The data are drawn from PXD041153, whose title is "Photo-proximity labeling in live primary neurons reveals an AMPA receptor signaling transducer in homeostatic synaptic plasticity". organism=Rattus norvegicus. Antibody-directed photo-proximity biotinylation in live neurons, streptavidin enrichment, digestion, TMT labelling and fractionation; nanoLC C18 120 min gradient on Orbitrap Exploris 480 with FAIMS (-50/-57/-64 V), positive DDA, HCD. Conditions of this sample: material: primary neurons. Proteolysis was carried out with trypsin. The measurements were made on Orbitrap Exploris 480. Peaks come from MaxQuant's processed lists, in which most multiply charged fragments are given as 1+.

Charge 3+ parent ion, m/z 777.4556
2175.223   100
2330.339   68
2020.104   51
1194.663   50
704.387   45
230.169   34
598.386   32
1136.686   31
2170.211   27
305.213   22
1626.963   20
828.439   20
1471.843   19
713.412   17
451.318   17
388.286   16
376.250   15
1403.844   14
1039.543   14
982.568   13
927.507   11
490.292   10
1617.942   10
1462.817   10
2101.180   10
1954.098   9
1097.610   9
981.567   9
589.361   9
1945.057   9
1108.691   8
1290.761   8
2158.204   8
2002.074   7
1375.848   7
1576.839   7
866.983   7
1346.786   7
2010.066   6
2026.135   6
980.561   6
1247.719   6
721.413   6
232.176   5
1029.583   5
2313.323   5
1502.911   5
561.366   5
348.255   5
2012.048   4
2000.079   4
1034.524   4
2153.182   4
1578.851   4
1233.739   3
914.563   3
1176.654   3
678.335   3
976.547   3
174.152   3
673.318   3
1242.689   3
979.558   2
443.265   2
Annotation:
451.318: y1 +K[+304.2071]
598.386: y2 +F
713.412: y3 +D
828.439: y4 +D
927.507: y5 +V
1097.610: y7 +GL
1194.663: y8 +P
1626.963: y9 +K[+304.2071]
376.250: b1 +[+304.2071]-A
490.292: b2 +N
589.361: b3 +V
704.387: b4 +D
1136.686: b5 +K[+304.2071]
1233.739: b6 +P
1290.761: b7 +G
1403.844: b8 +L
1502.911: b9 +V
1617.942: b10 +D
866.983: b11^2 +D
1176.654: y8-H2O
348.255: a1
561.366: a3
1108.691: a5
1375.848: a8
2330.339: precursor
305.213: tag ion
Sequence: [+304.2071]-ANVDK[+304.2071]PGLVDDFK[+304.2071] 99%
Chemical formula: C87[13C]21H175N19[15N]6O30 | Matched intensity: 51% | Measured neutral mass: 2329.345 Da